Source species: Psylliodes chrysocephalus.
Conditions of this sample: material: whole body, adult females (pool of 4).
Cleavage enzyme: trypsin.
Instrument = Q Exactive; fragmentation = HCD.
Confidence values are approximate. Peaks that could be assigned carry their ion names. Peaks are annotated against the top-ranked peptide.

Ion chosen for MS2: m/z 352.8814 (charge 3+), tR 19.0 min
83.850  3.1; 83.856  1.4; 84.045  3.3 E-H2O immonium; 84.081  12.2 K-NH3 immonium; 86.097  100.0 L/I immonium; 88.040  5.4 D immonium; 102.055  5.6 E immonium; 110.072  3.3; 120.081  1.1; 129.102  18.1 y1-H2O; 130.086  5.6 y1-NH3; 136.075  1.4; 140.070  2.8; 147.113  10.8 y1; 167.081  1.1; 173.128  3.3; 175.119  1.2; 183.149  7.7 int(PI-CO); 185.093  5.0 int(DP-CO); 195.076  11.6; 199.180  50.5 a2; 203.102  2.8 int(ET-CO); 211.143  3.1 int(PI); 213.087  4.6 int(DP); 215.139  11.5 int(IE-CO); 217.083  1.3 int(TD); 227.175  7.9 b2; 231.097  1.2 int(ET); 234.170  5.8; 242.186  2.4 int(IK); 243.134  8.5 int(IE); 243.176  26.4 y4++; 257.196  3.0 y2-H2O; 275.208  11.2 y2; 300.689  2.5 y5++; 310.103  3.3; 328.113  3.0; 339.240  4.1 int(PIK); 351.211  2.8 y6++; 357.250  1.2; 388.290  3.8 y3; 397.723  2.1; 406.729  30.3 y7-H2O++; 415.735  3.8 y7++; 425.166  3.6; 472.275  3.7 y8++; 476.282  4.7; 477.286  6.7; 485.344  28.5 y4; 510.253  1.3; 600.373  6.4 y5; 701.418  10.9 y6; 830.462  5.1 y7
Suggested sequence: LIETDPIKK [confident]
Calculated mass: 1055.6227 Da | Precursor error: -0.3 ppm | Bond coverage: 8 of 8 | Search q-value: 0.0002 | Taxon: Psylliodes chrysocephalus | Order taken from the database: none